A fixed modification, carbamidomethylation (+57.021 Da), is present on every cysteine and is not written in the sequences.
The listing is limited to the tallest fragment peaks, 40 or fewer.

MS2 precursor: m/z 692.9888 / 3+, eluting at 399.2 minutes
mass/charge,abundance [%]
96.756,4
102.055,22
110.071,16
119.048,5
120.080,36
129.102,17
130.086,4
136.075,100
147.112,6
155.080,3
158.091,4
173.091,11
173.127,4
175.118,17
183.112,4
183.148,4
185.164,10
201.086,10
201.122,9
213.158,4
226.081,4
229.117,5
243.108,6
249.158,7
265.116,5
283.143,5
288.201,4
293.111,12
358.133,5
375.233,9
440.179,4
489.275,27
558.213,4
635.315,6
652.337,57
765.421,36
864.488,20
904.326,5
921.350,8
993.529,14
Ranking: {"AENQDSEFYEVIYNSLR": "almost certain"}
Elemental formula: C91H133N23O33
Monoisotopic mass: 2075.9436 Da
Mass error: +0.5 ppm
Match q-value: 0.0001
From protein: Complement component 1 Q subcomponent-binding protein, mitochondrial (TRIADDRAFT_57265, B3RYY9)
Residues whose order the peaks leave open: A1-E2, N3-D5, S6-F8
Fragment ions: 102.06 immonium E, 120.08 immonium F, 136.08 immonium Y, 158.09 y1-NH3+, 173.09 a2+, 173.13 int(SL-CO), 175.12 y1+, 183.11 int(SL-H2O), 185.16 int(VI-CO), 201.09 b2+, 201.12 int(SL), 213.16 int(VI), 229.12 int(EV), 243.11 int(NQ), 265.12 int(YE-CO), 288.20 y2+, 293.11 int(YE), 358.13 int(NQD), 375.23 y3+, 440.18 int(EFY), 489.28 y4+, 558.21 b5+, 635.32 y5-NH3+, 652.34 y5+, 765.42 y6+, 864.49 y7+, 904.33 b8-NH3+, 921.35 b8+, 993.53 y8+

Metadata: The sample originates from Trichoplax sp. H2. Sample details: material: whole animals. The proteins had been digested by trypsin. Instrument: Q Exactive; fragmentation: HCD.